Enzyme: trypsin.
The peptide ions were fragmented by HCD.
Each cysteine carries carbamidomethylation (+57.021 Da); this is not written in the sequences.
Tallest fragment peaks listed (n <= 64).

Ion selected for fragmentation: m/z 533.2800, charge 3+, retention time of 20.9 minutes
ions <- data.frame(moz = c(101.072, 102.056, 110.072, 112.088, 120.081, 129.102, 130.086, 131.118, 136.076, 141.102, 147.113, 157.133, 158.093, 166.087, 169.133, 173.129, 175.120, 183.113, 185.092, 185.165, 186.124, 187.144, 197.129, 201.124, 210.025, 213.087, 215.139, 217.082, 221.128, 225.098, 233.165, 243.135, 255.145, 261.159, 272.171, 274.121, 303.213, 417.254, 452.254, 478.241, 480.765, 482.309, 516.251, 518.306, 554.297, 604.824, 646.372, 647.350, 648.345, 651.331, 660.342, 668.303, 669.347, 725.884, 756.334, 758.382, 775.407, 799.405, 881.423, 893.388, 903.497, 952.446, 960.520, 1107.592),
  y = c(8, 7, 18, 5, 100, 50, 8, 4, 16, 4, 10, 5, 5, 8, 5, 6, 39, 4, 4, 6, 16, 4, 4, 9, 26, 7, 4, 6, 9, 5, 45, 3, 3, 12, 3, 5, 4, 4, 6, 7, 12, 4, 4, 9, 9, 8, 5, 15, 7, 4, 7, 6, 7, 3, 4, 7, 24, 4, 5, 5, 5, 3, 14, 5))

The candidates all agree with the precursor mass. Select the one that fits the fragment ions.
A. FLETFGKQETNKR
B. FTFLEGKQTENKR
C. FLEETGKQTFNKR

Candidate A.

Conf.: 0.90
Assignments: Imm-F 120.081 | a2 233.165 | y1 175.120 | y6 775.407 | int. GK 186.124 | y5 647.350 | y8 960.520 | b2 261.159 | y8^2 480.765 | y4 518.306 | y9^2 554.297 | Imm-Q 101.072 | y10^2 604.824 | y11-H2O^2 660.342 | y11^2 669.347 | Imm-E 102.056 | y6-NH3 758.382 | y7^2 452.254 | y1-NH3 158.093 | Imm-R-NH3 112.088 | y7 903.497 | y9 1107.592 | int. LE-CO 215.139 | y2 303.213 | y3 417.254 | int. LE 243.135 | y12^2 725.884